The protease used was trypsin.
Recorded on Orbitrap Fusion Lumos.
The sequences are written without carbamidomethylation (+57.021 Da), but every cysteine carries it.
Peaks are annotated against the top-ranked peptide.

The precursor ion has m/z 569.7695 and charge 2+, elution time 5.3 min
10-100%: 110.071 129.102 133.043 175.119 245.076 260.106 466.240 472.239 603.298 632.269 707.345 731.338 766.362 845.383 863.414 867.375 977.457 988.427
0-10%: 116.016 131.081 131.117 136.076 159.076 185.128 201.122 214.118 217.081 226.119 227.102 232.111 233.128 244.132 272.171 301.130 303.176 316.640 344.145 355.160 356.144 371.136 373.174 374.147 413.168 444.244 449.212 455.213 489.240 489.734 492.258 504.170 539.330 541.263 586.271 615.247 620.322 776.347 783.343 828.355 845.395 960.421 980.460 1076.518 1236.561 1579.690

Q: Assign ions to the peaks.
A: y1 (175.119) | y2 (272.171) | y4 (492.258) | y6 (707.345) | y8 (980.460) | b2 (159.076) | a2 (131.081) | imm(C(cam)) (133.043) | imm(Y) (136.076)

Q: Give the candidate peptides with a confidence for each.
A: SALCSQGYPR, probability 99%

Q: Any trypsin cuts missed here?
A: None were missed.